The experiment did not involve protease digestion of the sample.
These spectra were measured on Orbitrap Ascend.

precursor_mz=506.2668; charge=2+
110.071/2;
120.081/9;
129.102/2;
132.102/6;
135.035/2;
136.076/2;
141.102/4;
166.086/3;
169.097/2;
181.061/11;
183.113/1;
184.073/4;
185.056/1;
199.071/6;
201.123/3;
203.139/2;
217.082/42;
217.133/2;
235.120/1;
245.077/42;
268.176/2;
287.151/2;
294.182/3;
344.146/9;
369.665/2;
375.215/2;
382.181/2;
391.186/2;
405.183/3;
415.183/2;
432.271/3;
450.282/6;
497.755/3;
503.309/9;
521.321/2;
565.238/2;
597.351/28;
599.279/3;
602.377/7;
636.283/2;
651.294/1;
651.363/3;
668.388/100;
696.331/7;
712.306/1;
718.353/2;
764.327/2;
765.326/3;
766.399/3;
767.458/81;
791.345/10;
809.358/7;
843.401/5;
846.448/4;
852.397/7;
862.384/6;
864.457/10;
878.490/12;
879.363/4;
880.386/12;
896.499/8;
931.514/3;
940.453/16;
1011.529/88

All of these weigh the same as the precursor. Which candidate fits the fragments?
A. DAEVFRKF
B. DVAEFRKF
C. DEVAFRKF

DEVAFRKF (C). Matched b and y ions per candidate: 8 for A, 8 for B and 12 for C.

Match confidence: near certain, 99%
Assigned peaks: immonium F = 120.081, y1 = 166.086, a2 = 217.082, b2 = 245.077, y2 = 294.182, b3 = 344.146, AFR internal = 375.215, b4 = 415.183, y3-H2O = 432.271, y3 = 450.282, p-NH3++ = 497.755, AFRK internal = 503.309, y4 = 597.351, y5-NH3 = 651.363, y5 = 668.388, b6 = 718.353, y6 = 767.458, b7 = 846.448, y7-H2O = 878.490, y7 = 896.499, p = 1011.529